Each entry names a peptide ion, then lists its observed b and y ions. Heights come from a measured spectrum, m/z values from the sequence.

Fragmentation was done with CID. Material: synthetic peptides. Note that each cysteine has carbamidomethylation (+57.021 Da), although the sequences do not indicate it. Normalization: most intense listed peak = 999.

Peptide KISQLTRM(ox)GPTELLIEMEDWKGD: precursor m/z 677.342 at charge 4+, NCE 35
191.066	9	y2
229.142	21	b4++
242.186	2	b2
253.124	2	y4++
310.637	3	y5++
319.161	76	y3
325.520	4	b8+++
329.218	3	b3
336.208	2	b6++
344.527	4	b9+++
375.159	13	y6++
376.878	5	b10+++
410.561	13	b11+++
414.259	5	b7++
440.679	68	y7++
457.277	7	b4
491.269	33	b13+++
505.200	131	y8++
505.241	131	y4
516.287	9	b9++
528.964	89	b14+++
561.742	40	y9++
566.659	144	b15+++
570.361	16	b5
609.673	239	b16+++
615.337	48	b11++
618.284	34	y10++
620.267	189	y5
653.353	133	b17+++
671.409	4	b6
679.858	8	b12++
696.367	102	b18+++
734.710	132	b19+++
736.401	156	b13++
739.348	17	y12++
749.310	151	y6
792.943	397	b14++
793.384	397	y20+++
796.736	263	b20+++
822.394	33	y21+++
827.510	67	b7
838.398	13	y14++
839.434	999	b21+++
849.485	315	b15++
858.442	276	b22+++
866.909	19	y15++
880.351	104	y7
914.006	430	b16++
940.426	10	y16++
974.545	6	b8
979.526	87	b17++
1009.393	63	y8
1018.477	3	y17++
1031.567	3	b9
1044.047	23	b18++
1069.001	2	y18++
1101.561	95	b19++
1122.477	16	y9
1125.543	10	y19++
1128.619	7	b10
1189.572	1	y20++
1194.601	262	b20++
1229.667	1	b11
1235.561	2	y10
1258.648	2	b21++
1289.630	1	y22++
1578.736	1	y13

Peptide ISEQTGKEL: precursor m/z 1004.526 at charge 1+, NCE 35
330.166	2	b3
389.239	52	y3
446.261	119	y4
458.225	64	b4
547.309	153	y5
559.272	67	b5
616.294	82	b6
675.367	60	y6
744.389	319	b7
804.410	103	y7
873.431	999	b8
891.442	117	y8

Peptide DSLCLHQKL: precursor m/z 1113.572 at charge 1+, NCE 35
388.255	10	y3
476.181	15	b4
525.314	122	y4
589.265	36	b5
638.398	55	y5
726.324	453	b6
798.429	102	y6
854.383	999	b7
911.513	62	y7
982.477	812	b8
998.545	495	y8

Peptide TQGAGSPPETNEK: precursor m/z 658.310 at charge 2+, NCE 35
230.114	97	b2
276.155	5	y2
287.135	49	b3
358.172	64	b4
359.174	8	y6++
390.198	15	y3
407.701	9	y7++
415.194	18	b5
451.217	1	y8++
479.727	2	y9++
491.246	49	y4
502.226	128	b6
543.757	26	y11++
599.278	20	b7
607.786	22	y12++
620.289	5	y5
696.331	2	b8
717.341	48	y6
814.394	999	y7
825.374	38	b9
901.426	129	y8
926.421	14	b10
958.448	319	y9
1029.485	55	y10
1040.464	8	b11
1086.506	490	y11
1169.507	17	b12

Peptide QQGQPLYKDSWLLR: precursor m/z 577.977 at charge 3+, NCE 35
175.119	5	y1
201.147	1	y3++
257.124	5	b2
288.203	16	y2
294.187	6	y4++
314.146	45	b3
337.703	2	y5++
395.216	3	y6++
401.287	42	y3
442.204	3	b4
459.264	35	y7++
529.767	7	b9++
539.257	1	b5
540.795	70	y8++
573.283	26	b10++
587.366	29	y4
597.338	11	y9++
645.864	999	y10++
652.341	2	b6
666.323	1	b11++
674.398	28	y5
709.893	12	y11++
722.865	1	b12++
738.404	232	y12++
779.407	4	b13++
789.425	43	y6
802.433	8	y13++
815.405	3	b7
917.520	5	y7
943.500	4	b8
1058.526	1	b9
1080.584	5	y8

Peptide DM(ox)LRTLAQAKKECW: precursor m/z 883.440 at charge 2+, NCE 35
263.070	4	b2
365.128	234	y2
376.154	6	b3
409.215	5	b7++
473.245	8	b8++
475.232	5	y7++
494.170	88	y3
508.763	10	b9++
510.750	9	y8++
532.255	70	b4
567.292	23	y9++
572.811	12	b10++
622.265	999	y4
633.302	49	b5
636.858	417	b11++
695.867	62	y11++
701.380	405	b12++
746.387	163	b6
750.360	619	y5
752.409	214	y12++
781.395	854	b13++
817.424	430	b7
821.397	420	y6
945.482	381	b8
949.456	95	y7
1016.519	442	b9
1020.493	164	y8
1133.577	54	y9
1144.614	718	b10
1234.625	75	y10
1272.709	308	b11
1390.726	13	y11
1401.752	123	b12
1503.810	5	y12
1561.782	1	b13

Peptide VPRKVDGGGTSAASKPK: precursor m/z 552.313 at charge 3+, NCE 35
197.128	24	b2
230.150	13	y4++
241.166	13	b4++
244.166	404	y2
265.668	6	y5++
290.700	29	b5++
301.187	25	y6++
344.703	73	y7++
348.214	595	b6++
353.230	56	b3
372.261	85	y3
376.724	41	b7++
395.227	65	y8++
405.235	116	b8++
423.738	69	y9++
433.746	190	b9++
452.248	41	y10++
459.293	334	y4
480.759	335	y11++
481.325	254	b4
484.270	733	b10++
527.786	756	b11++
530.330	944	y5
538.273	235	y12++
563.304	302	b12++
580.393	172	b5
587.807	45	y13++
598.823	327	b13++
601.367	638	y6
642.339	310	b14++
651.854	66	y14++
688.399	999	y7
695.420	460	b6
706.386	896	b15++
729.905	112	y15++
752.441	43	b7
754.913	208	b16++
778.431	200	y16++
789.446	125	y8
809.463	56	b8
846.468	113	y9
866.484	117	b9
903.489	58	y10
960.511	215	y11
967.532	33	b10
1054.564	7	b11
1075.538	14	y12
1125.601	21	b12
1196.638	45	b13
1283.670	25	b14

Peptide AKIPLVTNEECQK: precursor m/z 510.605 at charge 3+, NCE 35
147.113	23	y1
157.115	3	b3++
200.139	174	b2
218.105	5	y3++
262.184	7	b5++
275.171	34	y2
282.626	10	y4++
311.718	222	b6++
313.223	165	b3
347.147	27	y5++
362.242	265	b7++
404.169	200	y6++
410.276	139	b4
419.263	122	b8++
435.202	185	y3
454.693	999	y7++
483.785	401	b9++
504.227	42	y8++
523.360	284	b5
548.306	174	b10++
560.769	45	y9++
564.245	475	y4
609.295	626	y10++
622.429	775	b6
628.321	58	b11++
665.837	313	y11++
692.350	222	b12++
693.287	306	y5
723.476	129	b7
729.885	8	y12++
807.330	322	y6
837.519	20	b8
908.378	142	y7
966.562	13	b9
1007.446	7	y8
1095.604	1	b10
1255.635	7	b11

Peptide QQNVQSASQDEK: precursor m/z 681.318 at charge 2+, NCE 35
257.124	83	b2
276.155	64	y2
339.159	23	y6++
371.167	27	b3
391.182	181	y3
470.236	95	b4
519.241	147	y4
553.260	99	y10++
598.294	44	b5
606.273	665	y5
617.289	93	y11++
756.363	42	b7
764.342	979	y7
843.396	47	b8
892.401	999	y8
971.454	47	b9
991.469	190	y9
1086.481	108	b10
1105.512	280	y10
1215.524	51	b11
1233.571	50	y11

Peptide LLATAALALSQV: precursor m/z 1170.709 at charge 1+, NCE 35
399.260	1	b4
446.261	5	y4
470.297	14	b5
517.298	5	y5
541.334	74	b6
630.382	37	y6
654.419	180	b7
701.419	28	y7
725.456	687	b8
772.456	11	y8
838.540	999	b9
873.504	20	y9
925.572	495	b10
944.541	29	y10
1053.630	867	b11
1057.625	2	y11

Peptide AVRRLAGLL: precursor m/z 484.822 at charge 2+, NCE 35
171.113	59	b2
242.161	221	b4++
245.186	84	y2
298.703	79	b5++
302.207	16	y3
321.719	2	y6++
327.214	120	b3
334.222	76	b6++
362.732	330	b7++
373.245	18	y4
399.769	60	y7++
419.275	999	b8++
449.303	51	y8++
483.315	1	b4
486.329	4	y5
596.399	22	b5
642.430	171	y6
667.436	9	b6
724.458	28	b7
798.531	9	y7
837.542	69	b8
897.599	1	y8

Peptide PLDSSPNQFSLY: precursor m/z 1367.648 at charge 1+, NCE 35
382.197	1	y3
413.203	37	b4
500.235	56	b5
529.266	20	y4
597.288	31	b6
657.324	27	y5
711.331	111	b7
771.367	12	y6
839.389	289	b8
868.420	999	y7
955.452	183	y8
986.458	499	b9
1042.484	68	y9
1073.490	238	b10
1157.511	54	y10
1186.574	634	b11
1270.595	16	y11